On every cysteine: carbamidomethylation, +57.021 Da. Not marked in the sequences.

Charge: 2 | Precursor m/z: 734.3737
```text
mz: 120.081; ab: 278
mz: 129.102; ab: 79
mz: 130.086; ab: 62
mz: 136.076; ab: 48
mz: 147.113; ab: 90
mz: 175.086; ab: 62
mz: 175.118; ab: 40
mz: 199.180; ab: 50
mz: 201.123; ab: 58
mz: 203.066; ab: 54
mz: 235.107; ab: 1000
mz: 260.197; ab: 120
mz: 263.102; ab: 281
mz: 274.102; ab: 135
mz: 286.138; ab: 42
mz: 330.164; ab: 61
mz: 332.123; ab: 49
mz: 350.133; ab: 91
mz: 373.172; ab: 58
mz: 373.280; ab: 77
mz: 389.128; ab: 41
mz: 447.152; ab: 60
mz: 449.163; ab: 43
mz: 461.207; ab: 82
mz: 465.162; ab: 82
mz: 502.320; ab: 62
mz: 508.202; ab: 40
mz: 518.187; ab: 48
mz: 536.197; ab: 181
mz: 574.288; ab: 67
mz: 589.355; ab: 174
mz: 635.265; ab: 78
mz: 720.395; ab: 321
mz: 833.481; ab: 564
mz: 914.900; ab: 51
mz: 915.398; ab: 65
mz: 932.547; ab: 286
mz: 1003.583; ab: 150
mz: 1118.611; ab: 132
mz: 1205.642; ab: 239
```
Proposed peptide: DFSDAVLMSEILK 99%
Elemental formula: C65H106N14O22S
Monoisotopic mass: 1466.7327 Da
Intensity explained: 90%
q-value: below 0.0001
Protein: CH-like domain-containing protein (100123853, A0A7M7G9Z5)
Observed mass: 1466.733 Da
Assignments: 120.081 immonium F, 129.102 y1-H2O, 130.086 y1-NH3, 147.113 y1, 203.066 SD internal, 235.107 a2, 260.197 y2, 263.102 b2, 274.102 SDA internal, 286.138 DAV internal, 330.164 SEI internal, 332.123 b3-H2O, 350.133 b3, 373.172 SDAV internal, 373.280 y3, 447.152 b4-H2O, 461.207 LMSE internal, 465.162 b4, 502.320 y4, 508.202 a5, 518.187 b5-H2O, 536.197 b5, 589.355 y5, 635.265 b6, 720.395 y6, 833.481 y7, 932.547 y8, 1003.583 y9, 1118.611 y10, 1205.642 y11

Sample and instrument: Organism of origin: Nasonia vitripennis. Protease used: trypsin. The instrument in this experiment was Q Exactive HF.